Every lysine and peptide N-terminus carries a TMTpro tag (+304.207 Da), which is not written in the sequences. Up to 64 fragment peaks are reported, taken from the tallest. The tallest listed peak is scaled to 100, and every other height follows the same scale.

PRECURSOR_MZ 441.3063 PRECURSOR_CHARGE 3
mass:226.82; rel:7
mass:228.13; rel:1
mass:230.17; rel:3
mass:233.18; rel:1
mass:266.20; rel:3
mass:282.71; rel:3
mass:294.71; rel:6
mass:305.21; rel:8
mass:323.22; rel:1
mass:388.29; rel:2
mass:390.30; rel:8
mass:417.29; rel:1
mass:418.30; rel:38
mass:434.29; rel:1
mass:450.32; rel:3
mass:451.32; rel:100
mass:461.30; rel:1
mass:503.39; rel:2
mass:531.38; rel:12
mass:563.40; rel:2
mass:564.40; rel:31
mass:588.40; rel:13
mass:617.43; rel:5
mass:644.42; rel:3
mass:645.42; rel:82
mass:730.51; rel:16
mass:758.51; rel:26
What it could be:
- LIGGLIK - good
- ILGGLLK - speculative
PTMs: only the fixed ones; Share of listed intensity explained: 91%; Bonds covered: 6 of 6; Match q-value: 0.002; Precursor neutral mass: 1320.897 Da
Assignments (first sequence):
mass:226.82; rel:7; id:unassigned
mass:228.13; rel:1; id:internal-IGG
mass:230.17; rel:3; id:unassigned
mass:233.18; rel:1; id:unassigned
mass:266.20; rel:3; id:unassigned
mass:282.71; rel:3; id:y2^2
mass:294.71; rel:6; id:unassigned
mass:305.21; rel:8; id:intact tag
mass:323.22; rel:1; id:unassigned
mass:388.29; rel:2; id:unassigned
mass:390.30; rel:8; id:a1
mass:417.29; rel:1; id:unassigned
mass:418.30; rel:38; id:b1
mass:434.29; rel:1; id:y1-17
mass:450.32; rel:3; id:unassigned
mass:451.32; rel:100; id:y1
mass:461.30; rel:1; id:unassigned
mass:503.39; rel:2; id:a2
mass:531.38; rel:12; id:b2
mass:563.40; rel:2; id:unassigned
mass:564.40; rel:31; id:y2
mass:588.40; rel:13; id:b3
mass:617.43; rel:5; id:a4
mass:644.42; rel:3; id:unassigned
mass:645.42; rel:82; id:b4
mass:730.51; rel:16; id:a5
mass:758.51; rel:26; id:b5

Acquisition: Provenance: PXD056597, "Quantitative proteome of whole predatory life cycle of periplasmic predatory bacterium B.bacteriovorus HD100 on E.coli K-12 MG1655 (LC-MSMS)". The sample material stems from Bdellovibrio bacteriovorus HD100. Recorded for this sample: strain: HD100 and K-12 MG1655; material: cell pellet; genotype: wild type; medium: Ca/HEPES buffer. Cleavage enzyme: trypsin. The instrument used was Orbitrap Fusion Lumos.